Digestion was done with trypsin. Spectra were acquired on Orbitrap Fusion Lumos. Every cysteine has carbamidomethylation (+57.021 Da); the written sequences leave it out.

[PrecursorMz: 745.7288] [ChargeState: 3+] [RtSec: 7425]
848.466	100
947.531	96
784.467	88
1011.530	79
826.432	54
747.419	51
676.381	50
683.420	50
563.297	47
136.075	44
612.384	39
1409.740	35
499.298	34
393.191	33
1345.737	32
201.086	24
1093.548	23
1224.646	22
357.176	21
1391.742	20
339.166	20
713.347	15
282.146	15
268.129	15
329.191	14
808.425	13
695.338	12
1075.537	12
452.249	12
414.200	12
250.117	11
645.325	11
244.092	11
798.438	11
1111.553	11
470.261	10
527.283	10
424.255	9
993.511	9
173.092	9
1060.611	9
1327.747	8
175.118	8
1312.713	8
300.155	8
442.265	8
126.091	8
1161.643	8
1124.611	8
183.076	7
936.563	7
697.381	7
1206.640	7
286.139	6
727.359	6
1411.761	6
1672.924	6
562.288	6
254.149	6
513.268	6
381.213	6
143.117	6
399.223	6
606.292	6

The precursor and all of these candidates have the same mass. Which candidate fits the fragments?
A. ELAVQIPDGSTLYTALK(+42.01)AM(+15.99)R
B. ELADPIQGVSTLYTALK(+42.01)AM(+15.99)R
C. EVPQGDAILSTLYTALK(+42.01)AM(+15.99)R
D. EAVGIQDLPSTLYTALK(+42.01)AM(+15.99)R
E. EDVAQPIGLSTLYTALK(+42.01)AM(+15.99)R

Candidate D, EAVGIQDLPSTLYTALK(+42.01)AM(+15.99)R. The counts of b and y ions that match are 11 for A, 12 for B, 11 for C, 17 for D and 12 for E.

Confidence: good
Explained peaks:
175.118 → y1
393.191 → y3
563.297 → y4
676.381 → y5
747.419 → y6
848.466 → y7
1011.530 → y8
1124.611 → y9
1409.740 → y12
201.086 → b2
300.155 → b3
357.176 → b4
470.261 → b5
713.347 → b7
826.432 → b8
1111.553 → b11
1224.646 → b12
329.191 → y3-CH4SO
499.298 → y4-CH4SO
612.384 → y5-CH4SO
683.420 → y6-CH4SO
784.467 → y7-CH4SO
947.531 → y8-CH4SO
993.511 → y8-H2O
1060.611 → y9-CH4SO
1391.742 → y12-H2O
183.076 → b2-H2O
282.146 → b3-H2O
339.166 → b4-H2O
452.249 → b5-H2O
695.338 → b7-H2O
808.425 → b8-H2O
1093.548 → b11-H2O
1206.640 → b12-H2O
173.092 → a2
442.265 → a5
798.438 → a8
244.092 → int(QD)
268.129 → int(PST-H2O)
286.139 → int(PST)
399.223 → int(LPST)
414.200 → int(GIQD)
562.288 → int(PSTLY)
126.091 → immonium K(ac)-NH3
136.075 → immonium Y
143.117 → immonium K(ac)